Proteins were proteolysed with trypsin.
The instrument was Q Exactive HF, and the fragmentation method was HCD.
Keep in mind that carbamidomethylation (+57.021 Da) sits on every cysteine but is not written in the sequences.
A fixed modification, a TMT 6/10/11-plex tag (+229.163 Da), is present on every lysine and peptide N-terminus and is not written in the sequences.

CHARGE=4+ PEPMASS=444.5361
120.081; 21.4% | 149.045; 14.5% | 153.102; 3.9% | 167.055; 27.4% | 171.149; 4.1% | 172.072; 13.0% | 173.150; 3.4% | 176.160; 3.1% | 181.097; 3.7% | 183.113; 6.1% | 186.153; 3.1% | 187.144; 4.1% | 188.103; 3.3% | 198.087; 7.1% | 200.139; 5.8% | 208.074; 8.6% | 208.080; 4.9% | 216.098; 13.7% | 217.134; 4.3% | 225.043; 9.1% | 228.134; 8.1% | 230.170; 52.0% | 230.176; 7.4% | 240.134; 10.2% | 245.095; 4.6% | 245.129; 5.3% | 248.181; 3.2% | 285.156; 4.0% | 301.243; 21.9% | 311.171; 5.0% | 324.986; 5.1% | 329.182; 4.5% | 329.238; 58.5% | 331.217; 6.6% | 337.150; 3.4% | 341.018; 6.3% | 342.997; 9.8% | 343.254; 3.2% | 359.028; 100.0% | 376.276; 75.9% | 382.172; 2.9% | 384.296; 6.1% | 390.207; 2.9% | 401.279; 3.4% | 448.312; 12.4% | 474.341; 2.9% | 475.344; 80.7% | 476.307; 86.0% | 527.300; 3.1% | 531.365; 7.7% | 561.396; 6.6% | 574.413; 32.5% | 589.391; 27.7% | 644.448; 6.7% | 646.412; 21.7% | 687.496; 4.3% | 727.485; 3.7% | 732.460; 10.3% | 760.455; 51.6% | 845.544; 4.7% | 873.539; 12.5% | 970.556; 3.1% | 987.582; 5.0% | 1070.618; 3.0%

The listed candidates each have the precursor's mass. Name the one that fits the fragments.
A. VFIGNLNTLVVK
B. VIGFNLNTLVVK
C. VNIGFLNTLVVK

A fits best.

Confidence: almost certain
Identified fragments:
376.28,y1 +K
475.34,y2 +V
574.41,y3 +V
687.50,y4 +L
329.24,b1 +V
476.31,b2 +F
589.39,b3 +I
646.41,b4 +G
760.46,b5 +N
873.54,b6 +L
987.58,b7 +N
970.56,b7-NH3
1070.62,b8-H2O
301.24,a1
448.31,a2
561.40,a3
732.46,a5
845.54,a6
172.07,internal GN
188.10,internal NT-CO
198.09,internal NT-H2O
200.14,internal NL-CO
216.10,internal NT
228.13,internal NL
285.16,internal IGN
311.17,internal LNT-H2O
329.18,internal LNT
120.08,F immonium
230.17,whole tag